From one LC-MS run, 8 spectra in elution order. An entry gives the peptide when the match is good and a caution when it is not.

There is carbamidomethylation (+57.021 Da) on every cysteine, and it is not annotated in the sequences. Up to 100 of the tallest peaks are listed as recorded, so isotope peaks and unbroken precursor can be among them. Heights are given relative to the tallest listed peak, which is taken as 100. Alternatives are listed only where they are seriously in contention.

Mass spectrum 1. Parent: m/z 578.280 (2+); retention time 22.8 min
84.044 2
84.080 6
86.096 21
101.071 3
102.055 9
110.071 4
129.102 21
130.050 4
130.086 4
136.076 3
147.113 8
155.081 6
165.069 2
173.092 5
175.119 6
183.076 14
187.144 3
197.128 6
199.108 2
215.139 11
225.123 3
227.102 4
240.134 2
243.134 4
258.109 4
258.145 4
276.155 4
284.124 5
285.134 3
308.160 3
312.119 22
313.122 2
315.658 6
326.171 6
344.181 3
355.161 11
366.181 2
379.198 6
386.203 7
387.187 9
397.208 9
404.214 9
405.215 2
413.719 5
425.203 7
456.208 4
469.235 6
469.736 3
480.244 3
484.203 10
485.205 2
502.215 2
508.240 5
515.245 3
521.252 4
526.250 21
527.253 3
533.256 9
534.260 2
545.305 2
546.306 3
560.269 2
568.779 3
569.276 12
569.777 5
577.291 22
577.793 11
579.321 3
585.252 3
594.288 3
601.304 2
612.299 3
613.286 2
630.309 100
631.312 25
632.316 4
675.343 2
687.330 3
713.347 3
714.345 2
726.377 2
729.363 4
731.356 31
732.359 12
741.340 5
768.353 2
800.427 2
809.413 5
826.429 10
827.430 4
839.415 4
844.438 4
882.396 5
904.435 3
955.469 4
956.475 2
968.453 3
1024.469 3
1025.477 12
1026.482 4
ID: EAE(-h2o)LTPEQEK
Probability correct: 85%
Other possibilities: another sequence or form - 15%
Explained intensity: 77%
Annotation:
y1: 147.113
y2: 276.155
y3: 404.214
y4: 533.256
y5: 630.309
y5^2+: 315.658
y6: 731.356
y6^2+: 366.181
y7: 844.438
y8: 955.469
b3: 312.119
b4: 425.203
b5: 526.250
y1-H2O: 129.102
y1-NH3: 130.086
y2-H2O: 258.145
y3-H2O: 386.203
y3-NH3: 387.187
y4-H2O: 515.245
y5-H2O: 612.299
y5-NH3: 613.286
y6-H2O: 713.347
y7-H2O: 826.429
y7-H2O^2+: 413.719
y8-H2O^2+: 469.235
b2-H2O: 183.076
b5-H2O: 508.240
a1: 102.055
a2: 173.092
a3: 284.124
a4: 397.208
p-H2O^2+: 569.276
internal LT-CO: 187.144
internal E(-h2o)L-CO: 197.128
internal TP: 199.108
internal LT: 215.139
internal E(-h2o)L: 225.123
internal PE: 227.102
internal EQ: 258.109
internal E(-h2o)LT-H2O: 308.160
internal E(-h2o)LT: 326.171
internal PEQ: 355.161
internal TPEQ: 456.208
internal PEQE: 484.203
imm E-H2O: 84.044
imm K-NH3: 84.080
imm L/I: 86.096
imm Q: 101.071
b3 M+1: 313.122
y3 M+1: 405.215
y8-H2O^2+ M+1: 469.736
internal PEQE M+1: 485.205
b5 M+1: 527.253
y4 M+1: 534.260
p-H2O^2+ M+1: 569.777
y5 M+1: 631.312
y5 M+2: 632.316
y6-H2O M+1: 714.345
y6 M+1: 732.359
y7-H2O M+1: 827.430
y8 M+1: 956.475

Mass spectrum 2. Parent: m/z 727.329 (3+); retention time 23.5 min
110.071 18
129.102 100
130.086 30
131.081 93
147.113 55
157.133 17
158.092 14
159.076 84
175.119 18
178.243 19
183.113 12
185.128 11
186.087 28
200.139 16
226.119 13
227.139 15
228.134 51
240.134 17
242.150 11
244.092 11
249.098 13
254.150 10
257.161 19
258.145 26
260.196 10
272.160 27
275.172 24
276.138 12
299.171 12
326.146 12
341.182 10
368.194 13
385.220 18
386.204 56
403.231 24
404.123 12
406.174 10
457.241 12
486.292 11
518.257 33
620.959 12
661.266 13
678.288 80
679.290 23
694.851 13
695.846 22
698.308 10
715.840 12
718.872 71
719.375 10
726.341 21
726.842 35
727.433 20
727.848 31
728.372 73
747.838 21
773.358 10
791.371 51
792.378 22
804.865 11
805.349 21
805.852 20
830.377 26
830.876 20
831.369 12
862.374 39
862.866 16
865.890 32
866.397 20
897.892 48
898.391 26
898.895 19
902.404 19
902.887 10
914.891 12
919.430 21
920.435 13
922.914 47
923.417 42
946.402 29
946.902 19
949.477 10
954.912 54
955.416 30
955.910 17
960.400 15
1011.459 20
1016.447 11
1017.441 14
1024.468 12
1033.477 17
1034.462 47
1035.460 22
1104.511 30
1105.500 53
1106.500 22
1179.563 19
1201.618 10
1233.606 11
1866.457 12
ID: SALNANDM(ox)NKAN(deam)QLCDQQK
Probability correct: 50%
Other possibilities: SALNANDM(ox)N(deam)KANQLCDQQK - 45%
Annotation, assuming the first:
y1: 147.113
y2: 275.172
y3: 403.231
y4: 518.257
y5: 678.288
y6: 791.371
y7: 919.430
y8: 1034.462
y9: 1105.500
y12^2+: 747.838
y13^2+: 805.349
y14^2+: 862.374
y15^2+: 897.892
y16^2+: 954.912
y17^2+: 1011.459
b2: 159.076
b3: 272.160
b4: 386.204
b5: 457.241
b18^2+: 1017.441
y1-H2O: 129.102
y1-NH3: 130.086
y2-H2O: 257.161
y2-NH3: 258.145
y3-H2O: 385.220
y5-NH3: 661.266
y6-H2O: 773.358
y7-NH3: 902.404
y8-H2O: 1016.447
y12-CH4SO^2+: 715.840
y14-CH4SO^2+: 830.377
y15-CH4SO^2+: 865.890
y16-CH4SO^2+: 922.914
y16-NH3^2+: 946.402
b3-H2O: 254.150
b4-H2O: 368.194
a2: 131.081
internal AL-CO: 157.133
internal NA-CO: 158.092
internal AL: 185.128
internal NA: 186.087
internal KA: 200.139
internal LN: 228.134
internal QL: 242.150
internal N(deam)Q: 244.092
internal ALN: 299.171
internal CDQ: 404.123
y5 M+1: 679.290
y6 M+1: 792.378
y13^2+ M+1: 805.852
y14-CH4SO^2+ M+1: 830.876
y15-CH4SO^2+ M+1: 866.397
y15^2+ M+1: 898.391
y15^2+ M+2: 898.895
y7 M+1: 920.435
y16-CH4SO^2+ M+1: 923.417
y16-NH3^2+ M+1: 946.902
y16^2+ M+1: 955.416
y16^2+ M+2: 955.910
y8 M+1: 1035.460
y9 M+1: 1106.500

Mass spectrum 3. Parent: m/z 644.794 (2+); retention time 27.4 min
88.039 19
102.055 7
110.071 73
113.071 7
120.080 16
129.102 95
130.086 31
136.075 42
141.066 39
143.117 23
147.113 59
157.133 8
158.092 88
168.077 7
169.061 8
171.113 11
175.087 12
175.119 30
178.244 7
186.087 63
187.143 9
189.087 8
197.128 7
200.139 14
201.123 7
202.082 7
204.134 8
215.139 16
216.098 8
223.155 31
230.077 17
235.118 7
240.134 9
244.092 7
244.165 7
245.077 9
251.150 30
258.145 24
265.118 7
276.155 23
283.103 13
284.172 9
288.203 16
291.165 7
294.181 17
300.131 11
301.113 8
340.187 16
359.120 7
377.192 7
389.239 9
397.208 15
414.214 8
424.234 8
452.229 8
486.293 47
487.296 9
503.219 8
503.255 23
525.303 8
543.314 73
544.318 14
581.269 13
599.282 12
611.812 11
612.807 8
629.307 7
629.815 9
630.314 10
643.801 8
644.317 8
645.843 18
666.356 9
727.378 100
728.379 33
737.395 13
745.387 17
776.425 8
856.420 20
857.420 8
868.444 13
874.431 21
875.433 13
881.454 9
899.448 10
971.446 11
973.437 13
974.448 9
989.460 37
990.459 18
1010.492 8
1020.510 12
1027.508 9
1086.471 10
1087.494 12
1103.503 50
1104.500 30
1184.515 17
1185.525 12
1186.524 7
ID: NANDEW(ox)GPLEK
Probability correct: 90%
Explained intensity: 56%
Annotation:
y1: 147.113
y2: 276.155
y3: 389.239
y4: 486.293
y5: 543.314
y6: 745.387
y7: 874.431
y8: 989.460
y9: 1103.503
b2: 186.087
b3: 300.131
y1-H2O: 129.102
y1-NH3: 130.086
y2-H2O: 258.145
y5-H2O: 525.303
y6-H2O: 727.378
y7-H2O: 856.420
y8-H2O: 971.446
y9-NH3: 1086.471
b2-H2O: 168.077
b2-NH3: 169.061
b3-NH3: 283.103
a2: 158.092
internal ND-CO: 202.082
internal ND: 230.077
internal DE: 245.077
internal AND: 301.113
internal PLE: 340.187
internal NDE: 359.120
internal GPLE: 397.208
imm D: 88.039
imm E: 102.055
y4 M+1: 487.296
y5 M+1: 544.318
y6-H2O M+1: 728.379
y7-H2O M+1: 857.420
y7 M+1: 875.433
y8 M+1: 990.459
y9 M+1: 1104.500

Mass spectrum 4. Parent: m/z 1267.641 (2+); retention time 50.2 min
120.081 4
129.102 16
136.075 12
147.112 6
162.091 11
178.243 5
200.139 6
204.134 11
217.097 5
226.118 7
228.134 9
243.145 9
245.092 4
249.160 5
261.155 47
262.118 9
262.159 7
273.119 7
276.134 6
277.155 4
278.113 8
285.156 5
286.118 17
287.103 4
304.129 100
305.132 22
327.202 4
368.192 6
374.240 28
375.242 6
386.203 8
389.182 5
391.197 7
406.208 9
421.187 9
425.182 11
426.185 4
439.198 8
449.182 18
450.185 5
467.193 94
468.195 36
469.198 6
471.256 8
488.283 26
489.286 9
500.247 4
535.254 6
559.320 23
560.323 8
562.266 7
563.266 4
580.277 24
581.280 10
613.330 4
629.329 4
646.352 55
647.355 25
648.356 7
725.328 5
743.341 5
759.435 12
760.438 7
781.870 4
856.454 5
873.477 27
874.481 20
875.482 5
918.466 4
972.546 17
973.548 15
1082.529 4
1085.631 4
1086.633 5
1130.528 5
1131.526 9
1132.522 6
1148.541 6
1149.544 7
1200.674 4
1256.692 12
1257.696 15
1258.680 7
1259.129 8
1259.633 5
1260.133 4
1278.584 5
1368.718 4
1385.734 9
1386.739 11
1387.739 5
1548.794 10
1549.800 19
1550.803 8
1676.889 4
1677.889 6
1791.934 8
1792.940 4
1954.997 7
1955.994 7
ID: no reliable match

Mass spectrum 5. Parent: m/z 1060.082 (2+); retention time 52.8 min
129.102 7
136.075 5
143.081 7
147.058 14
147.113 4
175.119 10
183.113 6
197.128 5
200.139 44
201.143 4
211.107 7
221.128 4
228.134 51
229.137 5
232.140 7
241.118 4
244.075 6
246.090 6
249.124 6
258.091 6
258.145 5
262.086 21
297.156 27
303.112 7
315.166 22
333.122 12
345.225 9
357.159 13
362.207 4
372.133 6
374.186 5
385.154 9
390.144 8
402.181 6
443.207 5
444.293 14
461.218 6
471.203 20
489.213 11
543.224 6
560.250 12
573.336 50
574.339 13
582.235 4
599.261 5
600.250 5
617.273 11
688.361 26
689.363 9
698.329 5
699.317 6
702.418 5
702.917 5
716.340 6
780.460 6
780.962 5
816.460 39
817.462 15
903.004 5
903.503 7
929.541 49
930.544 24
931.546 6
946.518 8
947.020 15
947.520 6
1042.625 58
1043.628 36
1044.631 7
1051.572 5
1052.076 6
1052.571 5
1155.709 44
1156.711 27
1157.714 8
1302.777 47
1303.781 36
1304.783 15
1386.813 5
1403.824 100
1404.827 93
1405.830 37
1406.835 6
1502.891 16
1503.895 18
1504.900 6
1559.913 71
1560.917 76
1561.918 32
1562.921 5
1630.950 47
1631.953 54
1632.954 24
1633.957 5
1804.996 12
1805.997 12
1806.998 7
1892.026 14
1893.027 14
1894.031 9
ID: no peptide assigned

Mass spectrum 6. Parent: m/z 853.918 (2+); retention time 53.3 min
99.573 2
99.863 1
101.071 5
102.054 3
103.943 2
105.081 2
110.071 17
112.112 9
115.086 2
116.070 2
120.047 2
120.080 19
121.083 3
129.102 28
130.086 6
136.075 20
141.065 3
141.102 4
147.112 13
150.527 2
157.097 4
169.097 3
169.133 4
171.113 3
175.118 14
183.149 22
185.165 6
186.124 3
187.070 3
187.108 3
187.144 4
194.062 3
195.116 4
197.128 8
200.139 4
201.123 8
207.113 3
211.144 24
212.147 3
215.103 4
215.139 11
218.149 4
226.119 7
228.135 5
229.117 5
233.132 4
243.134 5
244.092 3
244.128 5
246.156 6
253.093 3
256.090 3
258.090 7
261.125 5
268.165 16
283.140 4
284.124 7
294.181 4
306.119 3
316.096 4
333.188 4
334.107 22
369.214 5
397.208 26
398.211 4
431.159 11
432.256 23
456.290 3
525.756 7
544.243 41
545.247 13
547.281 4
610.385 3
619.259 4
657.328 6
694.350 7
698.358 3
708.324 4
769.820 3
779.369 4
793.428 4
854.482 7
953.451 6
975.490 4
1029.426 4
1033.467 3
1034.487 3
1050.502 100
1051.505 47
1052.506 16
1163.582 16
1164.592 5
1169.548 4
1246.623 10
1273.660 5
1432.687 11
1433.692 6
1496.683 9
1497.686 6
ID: (+26)-IAGEM(ox)LPCVFDVSAR
Probability correct: 90%
Explained intensity: 65%
Annotation:
y1: 175.118
y2: 246.156
y3: 333.188
y4: 432.256
y5: 547.281
y6: 694.350
y8: 953.451
y9: 1050.502
y9^2+: 525.756
y10: 1163.582
y13: 1496.683
b2: 211.144
b3: 268.165
b4: 397.208
b5: 544.243
b6: 657.328
y9-NH3: 1033.467
y11-CH4SO: 1246.623
y13-CH4SO: 1432.687
a1: 112.112
a2: 183.149
a4: 369.214
internal VS-H2O: 169.097
internal GE: 187.070
internal VS: 187.108
internal DV: 215.103
internal M(ox)L-CO: 233.132
internal PC: 258.090
internal M(ox)L: 261.125
internal GEM(ox)-H2O: 316.096
internal GEM(ox): 334.107
imm E: 102.054
imm F: 120.080
imm F M+1: 121.083
b2 M+1: 212.147
b4 M+1: 398.211
b5 M+1: 545.247
y9 M+1: 1051.505
y9 M+2: 1052.506
y10 M+1: 1164.592
y13-CH4SO M+1: 1433.692
y13 M+1: 1497.686

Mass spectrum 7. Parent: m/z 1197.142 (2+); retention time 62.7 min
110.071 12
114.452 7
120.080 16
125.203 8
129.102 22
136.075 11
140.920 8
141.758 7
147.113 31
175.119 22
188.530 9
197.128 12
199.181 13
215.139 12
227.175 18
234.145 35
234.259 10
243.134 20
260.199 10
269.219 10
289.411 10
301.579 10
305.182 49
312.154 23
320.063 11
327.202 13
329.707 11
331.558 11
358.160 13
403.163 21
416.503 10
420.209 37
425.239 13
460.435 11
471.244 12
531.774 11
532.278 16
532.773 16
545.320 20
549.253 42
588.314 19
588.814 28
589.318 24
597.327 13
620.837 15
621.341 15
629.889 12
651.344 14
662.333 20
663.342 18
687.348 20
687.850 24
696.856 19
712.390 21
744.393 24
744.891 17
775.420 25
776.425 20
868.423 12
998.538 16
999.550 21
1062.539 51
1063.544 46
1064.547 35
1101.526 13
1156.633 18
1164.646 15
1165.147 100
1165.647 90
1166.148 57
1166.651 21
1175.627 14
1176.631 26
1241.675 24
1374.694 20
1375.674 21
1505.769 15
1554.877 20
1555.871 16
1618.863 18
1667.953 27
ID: (carb)-RLYNMTAGIIESLLLIEDASK
Probability correct: 20%
Other possibilities: (carb)-RLYNMTAGIIESLLLLEDASK - 20%; another sequence or form - 60%
Annotation, assuming the first:
y1: 147.113
y2: 234.145
y3: 305.182
y4: 420.209
y5: 549.253
y6: 662.333
y7: 775.420
b10: 1176.631
b10^2+: 588.814
b12^2+: 696.856
b13: 1505.769
b14: 1618.863
y1-H2O: 129.102
y15-NH3: 1554.877
b12-H2O: 1374.694
b12-NH3: 1375.674
b12-H2O^2+: 687.850
b13-H2O^2+: 744.393
internal IED: 358.160
internal LIED: 471.244
imm Y: 136.075
b10^2+ M+1: 589.318
y6 M+1: 663.342
b13-H2O^2+ M+1: 744.891
y7 M+1: 776.425
y15-NH3 M+1: 1555.871

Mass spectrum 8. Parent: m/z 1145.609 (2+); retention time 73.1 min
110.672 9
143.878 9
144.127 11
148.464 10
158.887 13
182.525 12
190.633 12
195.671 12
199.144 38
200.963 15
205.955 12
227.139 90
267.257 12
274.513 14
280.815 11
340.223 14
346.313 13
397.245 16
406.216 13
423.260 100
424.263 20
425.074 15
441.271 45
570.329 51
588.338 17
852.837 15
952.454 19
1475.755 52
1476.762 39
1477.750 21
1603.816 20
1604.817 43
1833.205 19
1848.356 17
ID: (+26)-TVITFVGAPDVVLEAAFQCVK
Probability correct: 40%
Other possibilities: another sequence or form - 60%
Annotation:
y3: 406.216
y8: 952.454
y13: 1475.755
y15: 1603.816
b2: 227.139
b3: 340.223
b4: 441.271
b5: 588.338
b4-H2O: 423.260
b5-H2O: 570.329
a2: 199.144
b4-H2O M+1: 424.263
y13 M+1: 1476.762

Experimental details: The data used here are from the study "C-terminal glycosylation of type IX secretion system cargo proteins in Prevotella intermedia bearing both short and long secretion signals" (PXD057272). The analysed material came from Prevotella intermedia ATCC 25611 = DSM 20706. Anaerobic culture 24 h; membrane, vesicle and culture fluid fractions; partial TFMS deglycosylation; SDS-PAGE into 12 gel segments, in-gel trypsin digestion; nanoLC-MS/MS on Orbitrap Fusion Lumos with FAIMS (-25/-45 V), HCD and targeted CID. Recorded for this sample: strain: ATCC 25611; medium: brain-heart infusion and tryptic soy broth with hemin, vitamin K and cysteine; time: 24 h growth. Cleavage enzyme: trypsin. Analysis was carried out on Orbitrap Fusion Lumos.